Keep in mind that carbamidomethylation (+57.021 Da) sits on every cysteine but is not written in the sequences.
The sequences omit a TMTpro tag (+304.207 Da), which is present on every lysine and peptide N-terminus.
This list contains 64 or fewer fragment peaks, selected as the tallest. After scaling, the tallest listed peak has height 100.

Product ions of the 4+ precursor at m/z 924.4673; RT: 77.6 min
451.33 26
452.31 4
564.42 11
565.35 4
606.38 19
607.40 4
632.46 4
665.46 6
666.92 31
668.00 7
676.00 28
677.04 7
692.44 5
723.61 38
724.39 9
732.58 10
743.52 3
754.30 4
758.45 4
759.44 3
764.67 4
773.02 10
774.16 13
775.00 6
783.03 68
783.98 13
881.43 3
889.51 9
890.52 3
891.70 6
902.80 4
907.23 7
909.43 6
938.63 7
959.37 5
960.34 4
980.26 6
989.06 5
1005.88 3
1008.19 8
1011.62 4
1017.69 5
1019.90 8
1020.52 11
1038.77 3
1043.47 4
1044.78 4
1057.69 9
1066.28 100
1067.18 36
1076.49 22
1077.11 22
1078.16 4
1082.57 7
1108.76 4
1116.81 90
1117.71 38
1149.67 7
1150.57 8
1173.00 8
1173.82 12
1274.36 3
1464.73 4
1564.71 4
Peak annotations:
451.33 → y1 +K
564.42 → y2 +L
692.44 → y3 +Q
1017.69 → y16 2+
1066.28 → y17 2+ +P
1116.81 → y18 2+ +T
606.38 → b3 +EAT
889.51 → b6 +PGE
1020.52 → b7 +M
1149.67 → b8 +E
676.00 → b10 2+ +NS
1564.71 → b12 +IT
783.03 → b12 2+
732.58 → b11 2+ or a5
452.31 → y1 iso1
565.35 → y2 iso1
607.40 → b3 iso1
Interpretation: EATPGEMENSITPGCPVIGVVN[Deamidated]DNSEQLK, probability 45%; EATPGEMENSITPGCPVIGVVNDN[Deamidated]SEQLK, probability 40%
These differ only in where the modification sits.
Protein match: Isoform 3 of Microtubule-associated protein 4 (MAP4, P27816-3) | Residues: 200-228 | Neutral mass: 3693.840 Da

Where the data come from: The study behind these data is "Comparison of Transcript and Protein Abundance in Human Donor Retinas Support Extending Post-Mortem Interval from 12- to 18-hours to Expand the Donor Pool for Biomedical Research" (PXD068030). Material from Homo sapiens was analysed. Experimental condition: material: retina (macular punch inferior to fovea); mixed in multiplex: post-mortem interval 12 h and 18 h, 7 donors; fraction: high pH fraction 20% acetonitrile. Digestion: trypsin. Note that the data were acquired on Orbitrap Eclipse with CID fragmentation. Fragments were measured at unit resolution, so match them within 0.5 m/z.